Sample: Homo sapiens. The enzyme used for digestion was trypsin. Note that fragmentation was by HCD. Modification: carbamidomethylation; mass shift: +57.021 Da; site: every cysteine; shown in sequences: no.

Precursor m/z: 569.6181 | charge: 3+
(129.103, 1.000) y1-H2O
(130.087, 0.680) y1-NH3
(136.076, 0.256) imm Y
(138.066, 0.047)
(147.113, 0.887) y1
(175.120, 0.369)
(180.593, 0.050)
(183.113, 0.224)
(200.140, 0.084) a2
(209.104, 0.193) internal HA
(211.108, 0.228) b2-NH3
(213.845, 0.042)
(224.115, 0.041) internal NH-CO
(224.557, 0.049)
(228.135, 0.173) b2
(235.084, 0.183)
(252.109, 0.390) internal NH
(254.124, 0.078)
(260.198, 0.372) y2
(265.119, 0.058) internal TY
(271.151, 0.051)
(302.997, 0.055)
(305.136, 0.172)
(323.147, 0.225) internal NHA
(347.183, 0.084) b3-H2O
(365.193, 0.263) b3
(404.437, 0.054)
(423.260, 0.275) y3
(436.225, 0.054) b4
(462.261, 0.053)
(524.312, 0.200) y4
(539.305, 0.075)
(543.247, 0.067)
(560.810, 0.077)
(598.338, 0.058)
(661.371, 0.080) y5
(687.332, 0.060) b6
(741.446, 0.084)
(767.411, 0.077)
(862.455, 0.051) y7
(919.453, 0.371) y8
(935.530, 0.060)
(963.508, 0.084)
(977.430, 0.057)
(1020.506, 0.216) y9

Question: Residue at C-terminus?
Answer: It is lysine (K).

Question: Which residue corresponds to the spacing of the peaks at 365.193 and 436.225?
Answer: Gap 71.032: alanine (A), residue mass 71.037.

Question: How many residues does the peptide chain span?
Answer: Number of residues: 15.

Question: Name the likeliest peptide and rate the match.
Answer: INHANHTGSNHTYLK (prob. 99%)

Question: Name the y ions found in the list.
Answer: y1, y2, y3, y4, y5, y7, y8 and y9.